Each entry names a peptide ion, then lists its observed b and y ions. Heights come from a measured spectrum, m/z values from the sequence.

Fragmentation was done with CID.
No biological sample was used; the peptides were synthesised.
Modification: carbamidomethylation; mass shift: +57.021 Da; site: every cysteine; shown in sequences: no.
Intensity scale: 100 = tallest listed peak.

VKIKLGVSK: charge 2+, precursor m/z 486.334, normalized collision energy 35
147.113; 2 y1
228.171; 20 b2
234.145; 6 y2
341.255; 11 b3
372.753; 3 y7(2+)
390.235; 9 y4
413.281; 2 b8(2+)
436.800; 36 y8(2+)
469.350; 13 b4
503.319; 15 y5
582.434; 6 b5
631.414; 27 y6
639.455; 2 b6
738.524; 9 b7
744.498; 100 y7
825.556; 9 b8
872.593; 2 y8

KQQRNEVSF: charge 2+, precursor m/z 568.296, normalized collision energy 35
166.086; 6 y1
253.118; 21 y2
257.161; 2 b2
271.164; 1 b4(2+)
352.187; 2 y3
385.219; 1 b3
392.707; 15 b6(2+)
442.241; 100 b7(2+)
481.229; 2 y4
485.757; 59 b8(2+)
504.249; 11 y8(2+)
541.320; 16 b4
655.363; 4 b5
751.373; 5 y6
784.406; 12 b6
879.432; 18 y7
883.474; 21 b7
970.506; 3 b8
1007.490; 37 y8

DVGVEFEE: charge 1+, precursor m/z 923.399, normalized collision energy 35
277.103; 2 y2
371.193; 3 b4
424.171; 2 y3
500.235; 12 b5
553.214; 9 y4
647.304; 33 b6
652.282; 2 y5
709.304; 17 y6
776.346; 100 b7
808.372; 6 y7

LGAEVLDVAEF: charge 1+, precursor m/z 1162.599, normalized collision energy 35
470.261; 6 b5
583.345; 9 b6
693.345; 4 y6
698.372; 19 b7
792.414; 3 y7
797.440; 62 b8
868.477; 52 b9
997.520; 100 b10
1049.515; 2 y10